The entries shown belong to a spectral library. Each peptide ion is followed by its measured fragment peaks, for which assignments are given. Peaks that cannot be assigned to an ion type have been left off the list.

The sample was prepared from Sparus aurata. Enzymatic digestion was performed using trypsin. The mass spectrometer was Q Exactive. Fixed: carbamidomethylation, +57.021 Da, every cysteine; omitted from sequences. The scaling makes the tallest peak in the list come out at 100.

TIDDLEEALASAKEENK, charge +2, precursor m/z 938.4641
129.102 | 51% y(1)-H2O+
130.086 | 11% y(1)-NH3+
147.112 | 28% y(1)+
187.143 | 100% a(2)+
201.123 | 15% int(ID-CO)
215.138 | 44% b(2)+
229.117 | 11% int(ID)
243.133 | 9% int(LE)
261.155 | 19% y(2)+
312.153 | 8% b(3)-H2O+
330.165 | 14% b(3)+
344.144 | 19% int(IDD)
372.188 | 9% y(3)-H2O+
390.197 | 11% y(3)+
427.180 | 21% b(4)-H2O+
445.191 | 45% b(4)+
519.241 | 16% y(4)+
540.267 | 12% b(5)-H2O+
647.336 | 17% y(5)+
669.311 | 9% b(6)-H2O+
716.369 | 7% y(13)++
718.370 | 22% y(6)+
805.402 | 45% y(7)+
816.358 | 8% b(7)+
831.391 | 20% y(15)++
859.414 | 7% y(8)-NH3+
869.383 | 10% b(8)-H2O+
876.437 | 62% y(8)+
887.398 | 12% b(8)+
929.455 | 13% precursor-H2O++
989.521 | 45% y(9)+
1060.557 | 43% y(10)+
1171.594 | 8% y(11)-H2O+
1189.602 | 38% y(11)+
1300.640 | 11% y(12)-H2O+
1318.645 | 37% y(12)+
1431.727 | 7% y(13)+
1661.787 | 17% y(15)+
Chance of being right: 0.99

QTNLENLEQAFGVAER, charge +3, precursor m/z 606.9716
175.118 | 53% y(1)+
200.138 | 11% int(NL-CO)
212.102 | 11% b(2)-H2O+
213.086 | 9% b(2)-NH3+
215.138 | 18% int(LE-CO)
228.133 | 15% int(NL)
230.113 | 12% b(2)+
240.097 | 22% int(EQ-H2O)
243.133 | 21% int(LE)
258.107 | 14% int(EQ)
304.161 | 9% y(2)+
327.128 | 12% b(3)-NH3+
339.165 | 9% int(NLE-H2O)
344.155 | 10% b(3)+
357.175 | 20% int(NLE)
375.198 | 29% y(3)+
430.222 | 16% y(8)-H2O++
440.211 | 12% b(4)-NH3+
457.238 | 18% b(4)+
474.268 | 13% y(4)+
531.286 | 100% y(5)+
568.270 | 12% b(5)-H2O+
586.280 | 15% b(5)+
678.354 | 89% y(6)+
682.312 | 16% b(6)-H2O+
683.303 | 17% b(6)-NH3+
700.323 | 30% b(6)+
749.390 | 73% y(7)+
796.379 | 26% b(7)-NH3+
860.425 | 20% y(8)-NH3+
877.448 | 55% y(8)+
1006.489 | 12% y(9)+
Chance of being right: 0.99

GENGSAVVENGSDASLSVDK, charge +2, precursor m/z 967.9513
147.112 | 42% y(1)+
262.138 | 35% y(2)+
358.133 | 29% b(4)+
448.239 | 50% y(4)+
498.195 | 26% b(6)-H2O+
516.207 | 22% b(6)+
597.261 | 30% b(7)-H2O+
648.353 | 33% y(6)+
719.390 | 46% y(7)+
978.474 | 44% y(10)+
1092.512 | 54% y(11)+
1221.550 | 89% y(12)+
1320.623 | 100% y(13)+
1419.688 | 22% y(14)+
Chance of being right: 0.99